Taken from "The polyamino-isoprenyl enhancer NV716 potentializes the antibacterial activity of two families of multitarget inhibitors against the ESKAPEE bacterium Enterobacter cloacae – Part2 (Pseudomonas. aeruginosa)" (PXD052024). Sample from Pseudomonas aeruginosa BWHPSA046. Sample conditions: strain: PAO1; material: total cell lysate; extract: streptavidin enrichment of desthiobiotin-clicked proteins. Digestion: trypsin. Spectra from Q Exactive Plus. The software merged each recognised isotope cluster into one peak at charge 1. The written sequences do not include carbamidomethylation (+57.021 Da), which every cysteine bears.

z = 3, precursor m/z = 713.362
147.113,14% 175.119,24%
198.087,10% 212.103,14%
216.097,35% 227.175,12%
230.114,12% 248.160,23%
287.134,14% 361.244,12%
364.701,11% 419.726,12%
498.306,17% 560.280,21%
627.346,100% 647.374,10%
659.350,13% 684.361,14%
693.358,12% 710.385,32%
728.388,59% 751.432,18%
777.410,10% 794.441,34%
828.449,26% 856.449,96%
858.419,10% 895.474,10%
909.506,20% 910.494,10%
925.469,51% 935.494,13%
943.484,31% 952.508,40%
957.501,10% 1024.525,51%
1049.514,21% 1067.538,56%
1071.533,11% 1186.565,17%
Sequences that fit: {"LRDLETQSQDGTFDK[+43.0058]LTK": 0.90}
Mods: carbamylation on K15 | Theoretical neutral mass: 2137.0651 Da | Intensity explained: 75% | Cleavages seen: 12 of 17 | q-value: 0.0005
Identified fragments:
m/z 147.113: y1+
m/z 198.087: int QS-H2O
m/z 212.103: int TQ-H2O
m/z 216.097: int QS
m/z 230.114: int TQ
m/z 248.160: y2+
m/z 287.134: int DK[+43.0058]
m/z 361.244: y3+
m/z 364.701: b6++
m/z 419.726: b7-H2O++
m/z 498.306: b4+
m/z 627.346: b5+
m/z 647.374: y5+
m/z 710.385: b6-H2O+
m/z 728.388: b6+
m/z 777.410: y6-NH3+
m/z 794.441: y6+
m/z 856.449: b7+
m/z 925.469: b8-H2O+
m/z 935.494: y8-NH3+
m/z 943.484: b8+
m/z 952.508: y8+
m/z 1049.514: y9-H2O+
m/z 1067.538: y9+
m/z 1071.533: b9+
m/z 1186.565: b10+